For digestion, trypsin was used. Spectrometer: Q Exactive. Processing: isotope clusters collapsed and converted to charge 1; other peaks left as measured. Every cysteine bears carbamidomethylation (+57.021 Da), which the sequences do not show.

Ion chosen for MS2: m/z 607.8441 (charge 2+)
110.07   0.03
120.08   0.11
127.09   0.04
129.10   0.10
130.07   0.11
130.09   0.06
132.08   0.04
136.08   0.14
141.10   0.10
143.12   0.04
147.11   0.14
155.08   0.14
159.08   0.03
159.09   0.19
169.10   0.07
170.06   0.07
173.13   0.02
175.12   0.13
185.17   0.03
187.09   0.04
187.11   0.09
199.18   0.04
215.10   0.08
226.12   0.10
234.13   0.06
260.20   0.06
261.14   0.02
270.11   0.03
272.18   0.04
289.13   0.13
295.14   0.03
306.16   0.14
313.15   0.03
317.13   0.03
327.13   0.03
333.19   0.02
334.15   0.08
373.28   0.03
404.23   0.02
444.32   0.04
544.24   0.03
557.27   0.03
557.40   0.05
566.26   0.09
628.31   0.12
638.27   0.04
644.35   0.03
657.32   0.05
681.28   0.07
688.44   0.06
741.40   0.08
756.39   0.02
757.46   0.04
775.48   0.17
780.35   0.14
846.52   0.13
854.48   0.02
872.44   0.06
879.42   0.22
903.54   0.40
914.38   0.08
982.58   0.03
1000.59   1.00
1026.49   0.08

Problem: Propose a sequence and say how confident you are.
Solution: VDPGASMLALIK
Confidence: confident

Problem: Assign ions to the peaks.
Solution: {"147.11": "y(1)", "260.20": "y(2)", "373.28": "y(3)", "444.32": "y(4)", "557.40": "y(5)", "688.44": "y(6)", "775.48": "y(7)", "846.52": "y(8)", "903.54": "y(9)", "1000.59": "y(10)", "215.10": "b(2)", "129.10": "y(1)-H2O", "130.09": "y(1)-NH3", "757.46": "y(7)-H2O", "982.58": "y(10)-H2O", "187.11": "a(2)", "127.09": "int(PG-CO)", "155.08": "int(PG)", "159.08": "int(AS)", "226.12": "int(PGA)", "270.11": "int(DPG)", "313.15": "int(PGAS)", "557.27": "int(PGASML)"}